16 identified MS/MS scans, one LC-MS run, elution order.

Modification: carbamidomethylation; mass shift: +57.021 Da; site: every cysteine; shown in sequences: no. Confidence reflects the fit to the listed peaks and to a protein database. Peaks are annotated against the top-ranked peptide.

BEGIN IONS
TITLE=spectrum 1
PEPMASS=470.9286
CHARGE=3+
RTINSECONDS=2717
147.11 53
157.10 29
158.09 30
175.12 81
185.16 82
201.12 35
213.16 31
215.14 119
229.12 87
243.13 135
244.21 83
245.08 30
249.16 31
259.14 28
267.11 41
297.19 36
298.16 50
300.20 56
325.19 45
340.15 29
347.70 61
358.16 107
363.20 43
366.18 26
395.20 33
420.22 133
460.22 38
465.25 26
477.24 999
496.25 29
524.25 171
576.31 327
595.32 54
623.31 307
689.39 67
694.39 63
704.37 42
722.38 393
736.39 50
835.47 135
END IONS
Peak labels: y1 +R = 175.12, y3 +ST = 363.20, y4 +G = 420.22, y5 +G = 477.24, y6 +V = 576.31, y7 +L = 689.39, b4 = 395.20, b5 +E = 524.25, b6 +V = 623.31, b7 +V = 722.38, b8 +L = 835.47, y1-NH3 = 158.09, y2-NH3 = 259.14, y5-NH3 = 460.22, b7-H2O = 704.37, a5 = 496.25, a6 = 595.32, a7 = 694.39, int. VG = 157.10, int. VL-CO = 185.16, int. SI = 201.12, int. VL = 213.16, int. EV = 229.12, int. HE = 267.11, int. HEV = 366.18, int. HEVV = 465.25
Proposed sequence: GSIHEVVLVGGSTR
How sure: high
Formula: C60H103N19O20 | Mass error: +0.9 ppm | Explained intensity: 79%

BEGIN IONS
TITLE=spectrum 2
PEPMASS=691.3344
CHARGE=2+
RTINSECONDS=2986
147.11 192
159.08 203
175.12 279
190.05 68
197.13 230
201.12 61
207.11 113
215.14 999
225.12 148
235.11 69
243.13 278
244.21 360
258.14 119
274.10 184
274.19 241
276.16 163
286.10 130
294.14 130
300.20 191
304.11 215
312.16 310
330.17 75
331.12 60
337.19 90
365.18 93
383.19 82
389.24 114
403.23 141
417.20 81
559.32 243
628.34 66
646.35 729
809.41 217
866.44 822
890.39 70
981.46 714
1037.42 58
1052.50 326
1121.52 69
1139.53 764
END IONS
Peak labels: y1 +R = 175.12, y2 +V = 274.19, y3 +E = 403.23, y5 +GV = 559.32, y6 +S = 646.35, y7 +Y = 809.41, y8 +G = 866.44, y9 +D = 981.46, y10 +A = 1052.50, y11 +S = 1139.53, b2 +EL = 243.13, b3 +S = 330.17, y6-H2O = 628.34, y11-H2O = 1121.52, b2-H2O = 225.12, b3-H2O = 312.16, b4-H2O = 383.19, a2 = 215.14, int. SA = 159.08, int. LS = 201.12, int. SAD = 274.10, int. SADG = 331.12
Proposed sequence: ELSADGYSGVEVR
How sure: high
Formula: C58H92N16O23 | Mass error: +1.5 ppm | Explained intensity: 74%

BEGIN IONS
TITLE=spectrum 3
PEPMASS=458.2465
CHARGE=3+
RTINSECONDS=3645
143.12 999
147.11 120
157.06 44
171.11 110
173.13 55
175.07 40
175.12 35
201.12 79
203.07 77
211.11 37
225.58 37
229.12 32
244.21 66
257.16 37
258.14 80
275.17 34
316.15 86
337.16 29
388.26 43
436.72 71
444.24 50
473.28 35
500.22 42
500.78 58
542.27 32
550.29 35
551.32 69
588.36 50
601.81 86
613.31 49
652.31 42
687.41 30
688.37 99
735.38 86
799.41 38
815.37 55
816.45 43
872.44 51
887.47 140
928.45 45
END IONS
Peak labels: y1 +K = 147.11, y2 +Q = 275.17, y3 +L = 388.26, y4 +Y = 551.32, y5 +H = 688.37, y7 +AQ = 887.47, y7^2 = 444.24, y8^2 +I = 500.78, y10^2 +SD = 601.81, b2 +GI = 171.11, b3 +S = 258.14, y2-H2O = 257.16, y6-NH3 = 799.41, a2 = 143.12, int. IS-CO = 173.13, int. SD-CO = 175.07, int. IS = 201.12, int. SD = 203.07, int. DI = 229.12, int. ISD = 316.15, int. AQH = 337.16, int. AQHY = 500.22, int. QHYL = 542.27
Proposed sequence: GISDIAQHYLQK
How sure: high
Formula: C61H97N17O19 | Mass error: +2.2 ppm | Explained intensity: 75%

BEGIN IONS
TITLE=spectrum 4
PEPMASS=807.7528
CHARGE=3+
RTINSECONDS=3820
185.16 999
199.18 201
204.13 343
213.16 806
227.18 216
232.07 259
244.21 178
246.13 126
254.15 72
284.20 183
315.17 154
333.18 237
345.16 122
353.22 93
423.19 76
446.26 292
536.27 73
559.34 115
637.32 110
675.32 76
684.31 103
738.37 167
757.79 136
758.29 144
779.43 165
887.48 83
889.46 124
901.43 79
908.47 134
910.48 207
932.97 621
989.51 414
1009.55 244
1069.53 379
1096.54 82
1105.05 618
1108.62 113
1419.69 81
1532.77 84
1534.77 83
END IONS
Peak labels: y2 +GK = 204.13, y3 +E = 333.18, y4 +L = 446.26, y5 +I = 559.34, y7 +GY = 779.43, y8 +E = 908.47, y15 = 1534.77, y17^2 +SR = 889.46, y18^2 +S = 932.97, y19^2 +I = 989.51, y20^2 +C = 1069.53, y21^2 +A = 1105.05, b2 +VL = 213.16, b3 +A = 284.20, b8 = 887.48, y3-H2O = 315.17, y21-NH3^2 = 1096.54, a2 = 185.16, int. IL-CO = 199.18, int. IL = 227.18, int. AC = 232.07, int. LAC = 345.16
Proposed sequence: VLACISSRPGQTGSVEGYILEGK
How sure: high
Formula: C104H173N29O35S | Mass error: -0.2 ppm | Explained intensity: 75%

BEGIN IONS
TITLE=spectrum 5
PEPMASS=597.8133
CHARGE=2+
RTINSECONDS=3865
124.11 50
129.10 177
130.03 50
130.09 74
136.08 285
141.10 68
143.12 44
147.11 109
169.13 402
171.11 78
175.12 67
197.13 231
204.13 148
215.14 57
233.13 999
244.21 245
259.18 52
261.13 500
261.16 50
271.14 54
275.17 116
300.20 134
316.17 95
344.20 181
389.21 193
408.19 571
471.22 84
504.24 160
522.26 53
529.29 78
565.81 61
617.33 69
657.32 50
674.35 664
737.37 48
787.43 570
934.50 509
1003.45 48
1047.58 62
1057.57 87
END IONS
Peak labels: y1 +K = 147.11, y2 +G = 204.13, y3 +A = 275.17, y4 +N = 389.21, y5 +D = 504.24, y6 +L = 617.33, y7 +G = 674.35, y8 +L = 787.43, y9 +F = 934.50, y10 +L = 1047.58, b2 +M(+15.99)L = 261.13, b3 +F = 408.19, y1-H2O = 129.10, y1-NH3 = 130.09, y7-NH3 = 657.32, b2-CH4SO = 197.13, b3-CH4SO = 344.20, a2 = 233.13, prec-CH4SO^2 = 565.81, int. LG-CO = 143.12, int. LG = 171.11, int. LF = 261.16
Proposed sequence: M(+15.99)LFLGLDNAGK
How sure: high
Formula: C53H87N13O16S | Mass error: +0.5 ppm | Explained intensity: 74%

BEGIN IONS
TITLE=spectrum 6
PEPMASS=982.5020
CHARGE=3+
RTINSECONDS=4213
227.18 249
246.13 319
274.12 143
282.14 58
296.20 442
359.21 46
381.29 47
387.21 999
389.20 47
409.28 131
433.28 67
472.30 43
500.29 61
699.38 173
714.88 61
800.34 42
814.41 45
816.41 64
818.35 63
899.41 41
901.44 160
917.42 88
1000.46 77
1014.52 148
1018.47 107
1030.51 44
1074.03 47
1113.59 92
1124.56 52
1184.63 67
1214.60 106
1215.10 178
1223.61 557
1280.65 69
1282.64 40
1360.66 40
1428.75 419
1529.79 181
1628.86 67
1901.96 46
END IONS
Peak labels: y4 = 433.28, y6 +HE = 699.38, y7 +D = 814.41, y8 +S = 901.44, y9 +I = 1014.52, y10 +V = 1113.59, y11 +A = 1184.63, y13 +PF = 1428.75, y13^2 = 714.88, y14 +T = 1529.79, y15 +V = 1628.86, y18 +GSE = 1901.96, y20^2 +GT = 1030.51, y21^2 +S = 1074.03, y22^2 +T = 1124.56, y24^2 +PT = 1223.61, b2 +LI = 227.18, b3 +C = 387.21, b4 +I = 500.29, y24-H2O^2 = 1214.60, y24-NH3^2 = 1215.10, a3 = 359.21, a4 = 472.30, int. IC-CO = 246.13, int. IC = 274.12
Proposed sequence: LICIPTTSGTGSEVTPFAVISDHETGKK
How sure: high
Formula: C128H209N33O44S | Mass error: -0.3 ppm | Explained intensity: 76%

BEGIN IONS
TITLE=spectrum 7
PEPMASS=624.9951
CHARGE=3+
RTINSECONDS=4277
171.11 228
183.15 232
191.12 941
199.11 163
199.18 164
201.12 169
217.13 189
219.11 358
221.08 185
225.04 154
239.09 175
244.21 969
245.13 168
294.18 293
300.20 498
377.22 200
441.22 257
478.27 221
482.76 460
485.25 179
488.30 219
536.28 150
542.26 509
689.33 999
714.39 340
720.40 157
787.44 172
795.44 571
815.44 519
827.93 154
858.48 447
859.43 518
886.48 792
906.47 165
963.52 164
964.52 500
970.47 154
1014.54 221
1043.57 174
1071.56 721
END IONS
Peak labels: y2 +FK = 294.18, y3 +M(+15.99) = 441.22, y4 +T = 542.26, y5 +F = 689.33, y7 +GI = 859.43, y14^2 = 827.93, b2 +AF = 219.11, b4 +LR = 488.30, b6 +PE = 714.39, b7 +T = 815.44, b8 +A = 886.48, b9 +Q = 1014.54, b10 +G = 1071.56, b10^2 = 536.28, y3-CH4SO = 377.22, y4-CH4SO = 478.27, y7-CH4SO = 795.44, y8-NH3 = 970.47, y8-H2O^2 = 485.25, a2 = 191.12, a7 = 787.44, a8 = 858.48, a10 = 1043.57, int. GI = 171.11
Proposed sequence: AFLRPETAQGIFTM(+15.99)FK
How sure: high
Formula: C87H133N21O23S | Mass error: +1.6 ppm | Explained intensity: 67%

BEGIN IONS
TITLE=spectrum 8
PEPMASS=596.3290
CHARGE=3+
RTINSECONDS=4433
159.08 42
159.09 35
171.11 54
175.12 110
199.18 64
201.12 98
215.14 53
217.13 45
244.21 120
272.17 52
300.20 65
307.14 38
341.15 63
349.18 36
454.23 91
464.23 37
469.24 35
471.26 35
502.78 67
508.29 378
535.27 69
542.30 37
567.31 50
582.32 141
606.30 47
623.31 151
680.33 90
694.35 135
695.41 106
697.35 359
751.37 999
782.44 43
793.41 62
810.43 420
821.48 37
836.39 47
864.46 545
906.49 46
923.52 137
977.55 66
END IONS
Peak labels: y1 +R = 175.12, y4 +GYL = 508.29, y5 +D = 623.31, y6 +A = 694.35, y7 +G = 751.37, y8 +I = 864.46, b6 = 697.35, b6^2 = 349.18, b7 +I = 810.43, b8 +L = 923.52, b6-NH3 = 680.33, b7-NH3 = 793.41, b8-NH3 = 906.49, a2 = 201.12, a7 = 782.44, int. IG = 171.11, int. PEN = 341.15, int. PENI = 454.23, int. KPEN = 469.24, int. PENIL = 567.31
Proposed sequence: DIKPENILIGADGYLR
How sure: high
Formula: C80H131N21O25 | Mass error: +1.5 ppm | Explained intensity: 76%

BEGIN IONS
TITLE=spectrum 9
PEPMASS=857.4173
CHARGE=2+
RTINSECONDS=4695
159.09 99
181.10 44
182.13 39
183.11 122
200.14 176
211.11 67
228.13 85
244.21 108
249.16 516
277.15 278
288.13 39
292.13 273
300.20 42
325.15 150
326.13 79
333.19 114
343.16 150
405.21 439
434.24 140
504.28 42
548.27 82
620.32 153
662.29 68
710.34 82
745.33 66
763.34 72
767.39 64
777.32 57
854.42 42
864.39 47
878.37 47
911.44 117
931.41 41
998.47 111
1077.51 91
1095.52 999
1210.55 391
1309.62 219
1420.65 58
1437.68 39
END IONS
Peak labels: y2 +WK = 333.19, y3 +T = 434.24, y4 +W = 620.32, y5 +F = 767.39, y6 +S = 854.42, y7 +G = 911.44, y8 +S = 998.47, y9 +P = 1095.52, y9^2 = 548.27, y10 +D = 1210.55, y11 +V = 1309.62, y12 +Q = 1437.68, b2 +LY = 277.15, b3 +Q = 405.21, b4 +V = 504.28, y9-H2O = 1077.51, y12-NH3 = 1420.65, y12-H2O^2 = 710.34, a2 = 249.16, int. QV-CO = 200.14, int. QV = 228.13, int. WT = 288.13, int. YQ = 292.13, int. QVD = 343.16, int. PSGSFW = 662.29, imm W = 159.09
Proposed sequence: LYQVDPSGSFWTWK
How sure: high
Formula: C83H112N18O22 | Mass error: +0.1 ppm | Explained intensity: 83%

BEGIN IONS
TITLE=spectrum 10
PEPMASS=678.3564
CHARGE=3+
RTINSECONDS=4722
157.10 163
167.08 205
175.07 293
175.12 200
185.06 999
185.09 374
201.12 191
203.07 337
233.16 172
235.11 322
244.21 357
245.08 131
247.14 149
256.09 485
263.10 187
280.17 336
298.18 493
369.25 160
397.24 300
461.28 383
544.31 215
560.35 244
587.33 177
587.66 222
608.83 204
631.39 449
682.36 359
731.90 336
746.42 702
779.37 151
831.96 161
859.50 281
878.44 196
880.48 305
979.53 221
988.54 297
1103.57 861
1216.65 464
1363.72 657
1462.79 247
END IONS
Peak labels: y1 +R = 175.12, y4 +GTK = 461.28, y5 +V = 560.35, y6 +A = 631.39, y7 +D = 746.42, y8 +I = 859.50, y9 +E = 988.54, y10 +D = 1103.57, y11 +I = 1216.65, y11^2 = 608.83, y12 +F = 1363.72, y12^2 = 682.36, y13 +V = 1462.79, y13^2 = 731.90, y15^2 +SI = 831.96, y16^2 +P = 880.48, y16^3 = 587.33, b2 +DS = 203.07, b2-H2O = 185.06, b3-H2O = 256.09, a2 = 175.07, int. VG = 157.10, int. PS-H2O = 167.08, int. PS = 185.09, int. SI = 201.12, int. DE = 245.08, int. VF = 247.14, int. PSI-H2O = 280.17, int. PSI = 298.18, int. PSIV = 397.24, int. PSIVF = 544.31, y16^3 M+1 = 587.66
Proposed sequence: DSAPSIVFIDEIDAVGTKR
How sure: high
Formula: C89H145N23O31 | Mass error: -0.2 ppm | Explained intensity: 86%

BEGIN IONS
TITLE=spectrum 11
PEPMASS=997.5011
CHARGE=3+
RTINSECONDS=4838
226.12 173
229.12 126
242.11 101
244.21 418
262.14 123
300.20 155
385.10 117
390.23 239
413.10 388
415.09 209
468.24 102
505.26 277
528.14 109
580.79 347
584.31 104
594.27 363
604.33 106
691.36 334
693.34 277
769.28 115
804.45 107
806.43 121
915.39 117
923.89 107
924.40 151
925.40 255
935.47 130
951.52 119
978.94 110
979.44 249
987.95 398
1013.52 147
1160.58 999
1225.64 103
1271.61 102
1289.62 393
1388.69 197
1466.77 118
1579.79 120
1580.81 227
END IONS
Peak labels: y6 = 594.27, y7 +V = 693.34, y8 +I = 806.43, y9 +E = 935.47, y11 +PQ = 1160.58, y11^2 = 580.79, y12 +E = 1289.62, y13 +V = 1388.69, b10 = 1013.52, y12-H2O = 1271.61, b3-H2O = 242.11, int. PQEI = 468.24
Proposed sequence: ATSVLENANLLNAGSFVEPQEIVSGDSTK
How sure: fairly high
Formula: C128H208N34O48 | Mass error: -2.2 ppm | Explained intensity: 39%

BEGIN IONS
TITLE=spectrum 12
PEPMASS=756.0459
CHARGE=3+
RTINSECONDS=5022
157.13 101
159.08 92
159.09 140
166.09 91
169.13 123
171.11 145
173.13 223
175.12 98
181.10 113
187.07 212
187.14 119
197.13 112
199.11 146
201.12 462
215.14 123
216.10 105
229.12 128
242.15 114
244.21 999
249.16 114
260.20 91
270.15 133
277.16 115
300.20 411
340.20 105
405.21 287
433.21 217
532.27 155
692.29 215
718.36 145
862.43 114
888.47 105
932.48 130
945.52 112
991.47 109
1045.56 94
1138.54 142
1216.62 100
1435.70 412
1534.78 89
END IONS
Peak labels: y7 = 862.43, y8 +E = 991.47, y9 +F = 1138.54, y12 +PTV = 1435.70, y12^2 = 718.36, y13 +V = 1534.78, b2 +GE = 187.07, a2 = 159.08
Proposed sequence: GEIPTAYVPTVFENFSHVMK
How sure: fairly high
Formula: C105H156N24O30S | Mass error: +0.8 ppm | Explained intensity: 19%

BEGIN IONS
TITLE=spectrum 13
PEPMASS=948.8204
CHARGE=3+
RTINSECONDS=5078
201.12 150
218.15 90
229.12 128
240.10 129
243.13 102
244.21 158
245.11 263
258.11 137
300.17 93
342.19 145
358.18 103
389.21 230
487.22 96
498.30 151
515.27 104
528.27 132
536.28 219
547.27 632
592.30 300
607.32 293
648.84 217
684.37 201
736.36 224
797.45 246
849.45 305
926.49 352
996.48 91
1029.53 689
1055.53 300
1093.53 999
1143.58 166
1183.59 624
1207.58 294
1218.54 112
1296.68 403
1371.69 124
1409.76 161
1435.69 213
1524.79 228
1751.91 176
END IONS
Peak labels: y2 +AK = 218.15, y4 +GN = 389.21, y5 +F = 536.28, y6 +A = 607.32, y7 +E = 736.36, y8 +L = 849.45, y9 +M(+15.99) = 996.48, y10 +P = 1093.53, y10^2 = 547.27, y11 +N = 1207.58, y13 +DL = 1435.69, b5 = 498.30, b7 +GE = 684.37, b8 +L = 797.45, b9 +E = 926.49, b10 +E = 1055.53, b10^2 = 528.27, b11 +Q = 1183.59, b11^2 = 592.30, b12 +L = 1296.68, b12^2 = 648.84, b13 +I = 1409.76, b14 +D = 1524.79, b16 +LN = 1751.91, y2-NH3 = 201.12, y10-CH4SO = 1029.53, y10-CH4SO^2 = 515.27, y11-CH4SO = 1143.58, y13-CH4SO = 1371.69, int. ID = 229.12, int. EQ = 258.11, int. PM(+15.99)LE = 487.22
Proposed sequence: KAGQLGELEEQLIDLNPM(+15.99)LEAFGNAK
How sure: high
Formula: C124H202N32O42S | Mass error: +0.7 ppm | Explained intensity: 89%

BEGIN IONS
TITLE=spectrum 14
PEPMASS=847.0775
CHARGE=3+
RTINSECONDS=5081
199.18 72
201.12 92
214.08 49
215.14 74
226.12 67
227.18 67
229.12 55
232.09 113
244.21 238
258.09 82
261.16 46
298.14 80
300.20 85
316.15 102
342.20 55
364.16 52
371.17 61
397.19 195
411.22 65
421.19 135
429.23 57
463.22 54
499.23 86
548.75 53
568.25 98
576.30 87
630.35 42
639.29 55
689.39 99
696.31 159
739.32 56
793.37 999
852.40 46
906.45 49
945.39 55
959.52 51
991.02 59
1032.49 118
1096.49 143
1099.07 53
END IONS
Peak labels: y3 +CGK = 364.16, y4 +G = 421.19, y5 +F = 568.25, y6 +A = 639.29, y7 +G = 696.31, y8 +P = 793.37, y8^2 = 397.19, y9 +I = 906.45, b2 +IL = 227.18, b3 +D = 342.20, b4 +S = 429.23, b6 +LF = 689.39, b4-H2O = 411.22, a2 = 199.18, int. SL = 201.12, int. PGA = 226.12, int. LD = 229.12, int. PC = 258.09, int. LF = 261.16, int. LDS-H2O = 298.14, int. LDS = 316.15, int. PCI = 371.17, int. DSLF = 463.22, int. PCIQ = 499.23
Proposed sequence: ILDSLFPCIQGGTCAIPGAFGCGK
How sure: fairly high
Formula: C111H175N29O33S3 | Mass error: +1.5 ppm | Explained intensity: 69%

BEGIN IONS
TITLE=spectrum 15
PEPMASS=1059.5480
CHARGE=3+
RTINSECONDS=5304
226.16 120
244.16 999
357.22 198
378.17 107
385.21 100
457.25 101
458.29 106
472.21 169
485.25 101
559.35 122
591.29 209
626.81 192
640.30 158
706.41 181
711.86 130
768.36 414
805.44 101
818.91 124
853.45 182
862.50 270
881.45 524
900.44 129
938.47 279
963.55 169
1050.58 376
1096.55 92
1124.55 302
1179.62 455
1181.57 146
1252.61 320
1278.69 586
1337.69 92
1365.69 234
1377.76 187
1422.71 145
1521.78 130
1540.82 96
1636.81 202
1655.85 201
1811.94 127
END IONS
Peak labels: y5 = 559.35, y6 +F = 706.41, y8 +GV = 862.50, y9 +T = 963.55, y10 +S = 1050.58, y11 +E = 1179.62, y12 +V = 1278.69, y13 +V = 1377.76, y14 +Y = 1540.82, y15 +D = 1655.85, y17 +GV = 1811.94, b4 = 472.21, b6 +PA = 640.30, b7 +Q = 768.36, b8 +I = 881.45, b9 +G = 938.47, b10 +W = 1124.55, b11 +G = 1181.57, b11^2 = 591.29, b12 +A = 1252.61, b12^2 = 626.81, b13 +L = 1365.69, b14 +G = 1422.71, b14^2 = 711.86, b15 +V = 1521.78, b16 +D = 1636.81, b16^2 = 818.91, b17^2 +Y = 900.44, y2-H2O = 226.16, a8 = 853.45, a10 = 1096.55, a13 = 1337.69, int. VDY = 378.17, int. LGVD = 385.21, int. QIGW = 485.25
Proposed sequence: AERDPAQIGWGALGVDYVVESTGVFTTIPK
How sure: high
Formula: C144H222N36O45 | Mass error: +1.0 ppm | Explained intensity: 83%

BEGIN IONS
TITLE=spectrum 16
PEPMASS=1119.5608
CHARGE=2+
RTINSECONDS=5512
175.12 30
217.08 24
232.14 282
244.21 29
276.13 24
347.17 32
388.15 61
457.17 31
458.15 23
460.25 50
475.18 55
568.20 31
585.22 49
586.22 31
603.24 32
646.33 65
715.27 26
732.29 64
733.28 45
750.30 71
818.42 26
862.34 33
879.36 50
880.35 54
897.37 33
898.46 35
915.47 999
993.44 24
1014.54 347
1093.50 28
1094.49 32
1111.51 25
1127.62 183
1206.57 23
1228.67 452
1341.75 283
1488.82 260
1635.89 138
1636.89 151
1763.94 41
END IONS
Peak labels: y1 +R = 175.12, y2 +G = 232.14, y3 +D = 347.17, y4 +L = 460.25, y5 +W = 646.33, y7 +TA = 818.42, y8 +P = 915.47, y9 +V = 1014.54, y10 +L = 1127.62, y11 +T = 1228.67, y12 +I = 1341.75, y13 +F = 1488.82, y14 +F = 1635.89, y15 +Q = 1763.94, b2 +DT = 217.08, b4 +NG = 388.15, b5 +S = 475.18, b6 +Q = 603.24, b7 +F = 750.30, b8 +F = 897.37, b10 +IT = 1111.51, b5-H2O = 457.17, b5-NH3 = 458.15, b6-H2O = 585.22, b7-H2O = 732.29, b7-NH3 = 733.28, b8-H2O = 879.36, b8-NH3 = 880.35, b10-H2O = 1093.50, b11-H2O = 1206.57, int. QF = 276.13, b10-H2O M+1 = 1094.49, y14 M+1 = 1636.89
Proposed sequence: DTNGSQFFITLVPTAWLDGR
How sure: high
Formula: C102H152N26O31 | Mass error: -2.1 ppm | Explained intensity: 95%

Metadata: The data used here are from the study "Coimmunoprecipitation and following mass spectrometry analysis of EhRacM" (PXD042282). The sample is from Entamoeba histolytica HM-1:IMSS. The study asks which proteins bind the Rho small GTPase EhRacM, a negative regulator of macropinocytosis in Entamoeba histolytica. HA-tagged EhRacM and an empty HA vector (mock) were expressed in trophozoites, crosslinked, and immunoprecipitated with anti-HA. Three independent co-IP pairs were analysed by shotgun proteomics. Experimental condition: strain: HM-1:IMSS; material: trophozoites; genotype: empty vector (pEhEx-HA mock); treatment: DSP crosslinking; medium: BIS medium; extract: anti-HA co-immunoprecipitation eluate. Proteolysis was carried out with trypsin. Mass spectrometer: Orbitrap Fusion Lumos.